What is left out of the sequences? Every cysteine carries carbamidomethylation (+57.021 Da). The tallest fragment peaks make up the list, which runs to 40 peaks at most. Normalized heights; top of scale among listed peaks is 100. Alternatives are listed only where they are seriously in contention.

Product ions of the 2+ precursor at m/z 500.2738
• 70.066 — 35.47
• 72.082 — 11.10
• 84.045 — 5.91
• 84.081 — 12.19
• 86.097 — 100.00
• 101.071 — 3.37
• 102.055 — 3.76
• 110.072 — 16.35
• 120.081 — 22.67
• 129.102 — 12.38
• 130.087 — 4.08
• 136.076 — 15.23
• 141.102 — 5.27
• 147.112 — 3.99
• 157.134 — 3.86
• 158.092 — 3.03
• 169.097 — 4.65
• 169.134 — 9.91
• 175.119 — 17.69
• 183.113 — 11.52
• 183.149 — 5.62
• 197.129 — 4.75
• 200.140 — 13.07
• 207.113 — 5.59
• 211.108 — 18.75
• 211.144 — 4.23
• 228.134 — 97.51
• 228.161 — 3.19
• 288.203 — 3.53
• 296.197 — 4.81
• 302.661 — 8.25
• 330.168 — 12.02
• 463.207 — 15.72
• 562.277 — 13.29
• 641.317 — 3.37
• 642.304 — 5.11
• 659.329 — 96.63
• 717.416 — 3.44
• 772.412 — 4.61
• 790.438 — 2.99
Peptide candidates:
- LNIPVGCAR [99%]
PTMs: only the fixed ones | Precursor mass error: -0.1 ppm | Share of listed intensity explained: 74% | Backbone bonds with an ion: 5 of 8 | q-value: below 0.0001 | Protein: Lamin dm0 (EmuJ_000973500, A0A068YB74) | Residues: 407-415 | Precursor neutral mass: 998.533 Da | Residues whose order the peaks leave open: L1-N2, G6-A8
Matched peaks:
L/I immonium	86.097
b2	228.134
y6	659.329
P immonium	70.066
b2-NH3	211.108
y1	175.119
y4	463.207
y5	562.277
a2	200.140
y6++	330.168
V immonium	72.082
int(PV-CO)	169.134
int(IP-CO)	183.149
y6-NH3	642.304
int(PV)	197.129
y7	772.412
int(IP)	211.144
y1-NH3	158.092

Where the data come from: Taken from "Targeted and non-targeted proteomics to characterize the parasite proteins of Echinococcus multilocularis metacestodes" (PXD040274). This sample is of Echinococcus multilocularis origin. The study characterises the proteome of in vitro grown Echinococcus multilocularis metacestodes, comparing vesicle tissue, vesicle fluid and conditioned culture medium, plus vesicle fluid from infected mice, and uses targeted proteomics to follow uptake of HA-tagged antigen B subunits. Experimental condition: material: metacestode vesicle tissue; method: nanoLC C18, Q Exactive, data-dependent label-free. Proteins were subjected to digestion with trypsin. The fragmentation method was HCD.